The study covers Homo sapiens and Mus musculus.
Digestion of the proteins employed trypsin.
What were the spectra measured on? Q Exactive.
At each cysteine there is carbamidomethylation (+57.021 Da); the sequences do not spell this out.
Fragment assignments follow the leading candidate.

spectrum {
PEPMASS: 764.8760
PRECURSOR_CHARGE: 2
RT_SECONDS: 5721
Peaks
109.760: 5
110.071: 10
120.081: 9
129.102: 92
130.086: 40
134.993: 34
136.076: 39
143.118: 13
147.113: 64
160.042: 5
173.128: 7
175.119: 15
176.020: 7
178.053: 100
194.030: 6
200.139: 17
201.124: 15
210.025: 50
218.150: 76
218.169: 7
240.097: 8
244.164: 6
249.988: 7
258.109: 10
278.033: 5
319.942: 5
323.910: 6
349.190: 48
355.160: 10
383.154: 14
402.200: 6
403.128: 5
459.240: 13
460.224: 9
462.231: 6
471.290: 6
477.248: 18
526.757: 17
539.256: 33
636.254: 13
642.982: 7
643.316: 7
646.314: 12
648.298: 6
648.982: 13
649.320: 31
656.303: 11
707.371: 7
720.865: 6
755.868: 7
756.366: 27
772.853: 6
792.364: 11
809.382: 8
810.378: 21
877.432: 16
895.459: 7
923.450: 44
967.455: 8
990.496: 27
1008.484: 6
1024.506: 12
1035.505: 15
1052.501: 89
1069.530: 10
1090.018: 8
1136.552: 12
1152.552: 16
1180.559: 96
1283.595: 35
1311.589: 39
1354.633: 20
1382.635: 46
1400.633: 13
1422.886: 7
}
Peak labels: y(1) +K (147.11) | y(2) +A (218.15) | y(3) +M (349.19) | y(4) +Q (477.25) | y(9) (990.50) | b(4) (383.15) | b(5) +R (539.26) | b(8) +PSS (810.38) | b(9) +L (923.45) | b(9) 2+ (462.23) | b(10) +E (1052.50) | b(10) 2+ (526.76) | b(11) +Q (1180.56) | b(12) +M (1311.59) | b(12) 2+ (656.30) | b(13) +A (1382.64) | y(1)-H2O (129.10) | y(1)-NH3 (130.09) | y(2)-H2O (200.14) | y(2)-NH3 (201.12) | y(4)-H2O (459.24) | y(4)-NH3 (460.22) | b(8)-H2O (792.36) | a(4) (355.16) | a(9) (895.46) | a(10) (1024.51) | a(12) (1283.60) | a(13) (1354.63) | precursor-H2O 2+ (755.87) | precursor-NH3 2+ (756.37) | internal EQ-H2O (240.10) | internal EQ (258.11)
Candidate: DN(-17.03)GIRPSSLEQMAK (confidence 70%)
Neutral mass: 1527.737 Da